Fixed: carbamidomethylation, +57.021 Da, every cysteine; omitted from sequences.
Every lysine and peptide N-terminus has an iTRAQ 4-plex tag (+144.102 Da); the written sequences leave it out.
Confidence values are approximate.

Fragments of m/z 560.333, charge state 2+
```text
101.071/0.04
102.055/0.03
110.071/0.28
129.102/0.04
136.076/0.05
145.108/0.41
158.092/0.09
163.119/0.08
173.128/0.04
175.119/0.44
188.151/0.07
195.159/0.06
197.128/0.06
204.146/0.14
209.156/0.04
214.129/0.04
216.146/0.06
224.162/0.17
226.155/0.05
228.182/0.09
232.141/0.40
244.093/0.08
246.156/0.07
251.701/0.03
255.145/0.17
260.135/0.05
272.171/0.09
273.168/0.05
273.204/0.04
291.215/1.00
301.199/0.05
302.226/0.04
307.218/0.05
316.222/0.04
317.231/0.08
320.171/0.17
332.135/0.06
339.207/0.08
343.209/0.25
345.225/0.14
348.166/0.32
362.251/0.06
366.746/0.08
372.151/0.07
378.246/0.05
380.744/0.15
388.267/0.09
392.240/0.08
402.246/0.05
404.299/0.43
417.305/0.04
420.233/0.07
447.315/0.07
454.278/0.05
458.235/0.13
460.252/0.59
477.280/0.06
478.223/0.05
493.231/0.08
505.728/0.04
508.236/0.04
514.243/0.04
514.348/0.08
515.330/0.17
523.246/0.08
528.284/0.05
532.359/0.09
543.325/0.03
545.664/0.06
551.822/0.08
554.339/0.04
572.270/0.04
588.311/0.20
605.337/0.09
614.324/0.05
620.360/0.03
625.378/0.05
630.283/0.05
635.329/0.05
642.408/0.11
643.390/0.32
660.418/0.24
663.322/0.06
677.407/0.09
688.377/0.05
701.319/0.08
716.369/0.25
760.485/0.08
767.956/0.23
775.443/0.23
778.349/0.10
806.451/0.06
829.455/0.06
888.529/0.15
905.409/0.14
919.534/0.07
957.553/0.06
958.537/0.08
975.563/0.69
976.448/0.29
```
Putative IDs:
1. SIDQQIK (0.99)
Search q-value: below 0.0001
Taxon: Mus musculus
Neutral mass: 1118.651 Da
Fragment matches:
immonium Q: 101.071
tag ion: 145.108
a1: 204.146
b1: 232.141
y1-H2O: 273.204
y1: 291.215
a2: 317.231
b2: 345.225
DQQ internal: 372.151
y2: 404.299
b3: 460.252
y3-H2O: 514.348
y3-NH3: 515.330
y3: 532.359
precursor-NH3++: 551.822
b4: 588.311
y4-H2O: 642.408
y4-NH3: 643.390
y4: 660.418
a5: 688.377
b5: 716.369
y5: 775.443
b6: 829.455
y6: 888.529

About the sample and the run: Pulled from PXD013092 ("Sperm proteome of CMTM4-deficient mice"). The sample was sourced from Mus musculus. Enzyme: trypsin. Mass spectrometer used: Q Exactive.